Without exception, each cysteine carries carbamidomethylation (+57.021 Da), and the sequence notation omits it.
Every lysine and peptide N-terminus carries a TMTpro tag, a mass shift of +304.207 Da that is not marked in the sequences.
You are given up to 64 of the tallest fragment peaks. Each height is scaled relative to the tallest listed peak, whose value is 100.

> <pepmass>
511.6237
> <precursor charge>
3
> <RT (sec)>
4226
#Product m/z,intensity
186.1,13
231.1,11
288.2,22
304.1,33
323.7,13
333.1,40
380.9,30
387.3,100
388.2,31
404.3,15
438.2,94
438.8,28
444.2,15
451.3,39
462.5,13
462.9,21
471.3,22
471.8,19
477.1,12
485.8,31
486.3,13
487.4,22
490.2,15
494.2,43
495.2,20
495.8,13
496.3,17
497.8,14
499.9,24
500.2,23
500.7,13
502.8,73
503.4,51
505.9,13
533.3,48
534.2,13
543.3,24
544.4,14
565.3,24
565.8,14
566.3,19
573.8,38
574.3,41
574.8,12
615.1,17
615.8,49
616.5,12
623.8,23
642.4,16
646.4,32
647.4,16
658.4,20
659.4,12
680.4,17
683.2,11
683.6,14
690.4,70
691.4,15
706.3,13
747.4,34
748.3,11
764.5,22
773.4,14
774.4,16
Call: VELNDDGVVLR, probability 99%
PTMs: only the fixed ones; Chemical formula: C60[13C]7H114N16[15N]2O22; Precursor mass error: -2.5 ppm; Matched intensity: 32%; Cleavages seen: 9 of 10
Fragment assignments: 288.2 is y_2 | 387.3 is y_3 | 486.3 is y_4 | 543.3 is y_5 | 658.4 is y_6 | 773.4 is y_7 | 444.2 is y_8++ | 404.3 is b_1 | 533.3 is b_2 | 646.4 is b_3 | 438.2 is b_5++ | 495.8 is b_6++ | 574.3 is b_8++ | 505.9 is precursor-H2O+++ | 388.2 is y_3 iso1 | 534.2 is b_2 iso1 | 647.4 is b_3 iso1

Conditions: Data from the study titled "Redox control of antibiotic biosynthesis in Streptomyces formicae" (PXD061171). The sample comes from Streptomyces formicae. Recorded for this sample: material: whole-cell biomass; medium: SFM agar; time: 5 days growth. Proteins were proteolysed with trypsin. Spectra were acquired by CID fragmentation; the instrument was Orbitrap Eclipse. Expect fragment mass errors of up to 0.5 m/z.